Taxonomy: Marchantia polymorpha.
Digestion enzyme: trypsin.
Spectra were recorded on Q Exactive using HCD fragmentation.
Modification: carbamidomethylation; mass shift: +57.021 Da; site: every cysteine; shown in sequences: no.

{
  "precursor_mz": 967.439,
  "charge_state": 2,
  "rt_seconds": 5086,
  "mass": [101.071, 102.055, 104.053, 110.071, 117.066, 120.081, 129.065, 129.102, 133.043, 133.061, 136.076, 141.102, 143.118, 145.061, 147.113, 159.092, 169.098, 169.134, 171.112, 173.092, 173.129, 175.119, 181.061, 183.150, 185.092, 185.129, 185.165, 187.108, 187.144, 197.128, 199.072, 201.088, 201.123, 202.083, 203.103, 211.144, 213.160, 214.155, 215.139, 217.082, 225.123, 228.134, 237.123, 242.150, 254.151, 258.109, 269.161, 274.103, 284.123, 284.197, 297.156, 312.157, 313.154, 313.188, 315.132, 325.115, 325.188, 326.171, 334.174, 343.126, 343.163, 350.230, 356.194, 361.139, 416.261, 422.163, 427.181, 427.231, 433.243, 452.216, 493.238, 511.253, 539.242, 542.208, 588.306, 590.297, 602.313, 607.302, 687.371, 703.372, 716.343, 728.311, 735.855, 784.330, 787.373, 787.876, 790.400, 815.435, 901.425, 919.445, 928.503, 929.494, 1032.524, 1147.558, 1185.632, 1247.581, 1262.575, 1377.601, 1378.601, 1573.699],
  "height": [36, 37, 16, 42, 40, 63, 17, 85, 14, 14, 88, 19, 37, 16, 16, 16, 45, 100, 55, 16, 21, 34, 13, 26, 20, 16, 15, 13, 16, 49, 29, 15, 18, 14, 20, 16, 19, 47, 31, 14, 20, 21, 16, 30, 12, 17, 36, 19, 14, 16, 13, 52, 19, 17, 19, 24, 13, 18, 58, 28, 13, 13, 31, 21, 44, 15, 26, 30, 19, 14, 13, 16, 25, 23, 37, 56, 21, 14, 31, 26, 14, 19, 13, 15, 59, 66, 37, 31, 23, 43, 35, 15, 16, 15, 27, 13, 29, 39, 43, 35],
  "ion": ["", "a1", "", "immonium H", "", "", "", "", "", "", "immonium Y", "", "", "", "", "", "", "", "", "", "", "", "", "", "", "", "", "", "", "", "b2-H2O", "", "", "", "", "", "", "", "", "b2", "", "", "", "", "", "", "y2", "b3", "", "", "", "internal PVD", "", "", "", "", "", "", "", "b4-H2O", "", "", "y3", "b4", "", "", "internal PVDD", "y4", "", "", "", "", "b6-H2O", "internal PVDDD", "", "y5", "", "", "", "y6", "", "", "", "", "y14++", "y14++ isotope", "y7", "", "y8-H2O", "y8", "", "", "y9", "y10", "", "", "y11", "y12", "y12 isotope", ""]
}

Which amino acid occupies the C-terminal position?
Leucine or isoleucine, symbol L/I.

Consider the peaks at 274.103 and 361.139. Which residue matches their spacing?
Gap of 87.036 observed, consistent with residue mass 87.032 for serine (S).

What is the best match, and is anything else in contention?
ESGSPVDDDLESIYASHL
ID confidence: high, 99%

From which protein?
Srp40 C-terminal domain-containing protein (Mp_7g14560, A0AAF6BZL0), residues 53 to 70 (not unique: other genes encoding it, 1).

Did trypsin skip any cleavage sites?
It has none.

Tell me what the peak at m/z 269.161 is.
Assignment for m/z 269.161: y2, i.e. the last 2 residues (HL), charge 1+.